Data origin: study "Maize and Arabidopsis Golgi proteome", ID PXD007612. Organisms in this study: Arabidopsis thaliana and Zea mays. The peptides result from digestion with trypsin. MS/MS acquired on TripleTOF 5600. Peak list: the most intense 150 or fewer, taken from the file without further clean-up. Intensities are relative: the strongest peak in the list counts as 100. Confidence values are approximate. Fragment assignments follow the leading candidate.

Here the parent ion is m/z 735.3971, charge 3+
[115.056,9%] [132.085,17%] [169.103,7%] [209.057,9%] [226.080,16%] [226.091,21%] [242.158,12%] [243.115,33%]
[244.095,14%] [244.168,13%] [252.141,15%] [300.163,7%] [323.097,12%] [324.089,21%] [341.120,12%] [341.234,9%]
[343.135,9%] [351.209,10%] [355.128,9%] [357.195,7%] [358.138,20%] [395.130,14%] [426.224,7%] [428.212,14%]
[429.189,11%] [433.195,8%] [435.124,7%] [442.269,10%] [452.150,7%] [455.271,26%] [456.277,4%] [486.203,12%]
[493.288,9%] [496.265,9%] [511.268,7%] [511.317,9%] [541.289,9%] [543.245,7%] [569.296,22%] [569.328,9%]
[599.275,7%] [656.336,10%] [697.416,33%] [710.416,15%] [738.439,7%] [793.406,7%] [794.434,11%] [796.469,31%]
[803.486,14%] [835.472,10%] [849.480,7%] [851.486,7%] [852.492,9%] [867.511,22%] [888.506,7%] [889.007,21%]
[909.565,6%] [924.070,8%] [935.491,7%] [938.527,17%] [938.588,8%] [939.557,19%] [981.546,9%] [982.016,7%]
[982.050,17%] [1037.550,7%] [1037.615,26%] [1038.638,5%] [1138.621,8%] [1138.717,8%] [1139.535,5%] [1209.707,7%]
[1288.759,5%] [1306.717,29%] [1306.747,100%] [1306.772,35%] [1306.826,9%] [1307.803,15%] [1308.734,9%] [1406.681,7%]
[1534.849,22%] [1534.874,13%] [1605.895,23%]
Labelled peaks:
226.080	b2-NH3
243.115	b2
244.095	QD internal
244.168	y2
341.120	b3-NH3
358.138	b3
429.189	b4
455.271	y4
456.277	y4 M+1
486.203	b5
569.296	y5
599.275	b6
697.416	y6
710.416	y14(2+)
794.434	y16-H2O(2+)
796.469	y7
803.486	y16(2+)
851.486	y17-NH3(2+)
867.511	y8
888.506	y18(2+)
938.527	y9
981.546	y20(2+)
982.050	y20(2+) M+1
1037.615	y10
1138.621	y11
1209.707	y12
1288.759	y13-H2O
1306.747	y13
1534.849	y15
1605.895	y16
Match: NQDAGLADLPATVAAVKNPNPK (0.99)
Molecular formula: C95H158N28O32
Theoretical neutral mass: 2203.1597 Da
Bond coverage: 18 of 21
Stretches of unproven order: N1-Q2, P19-N20, P21-K22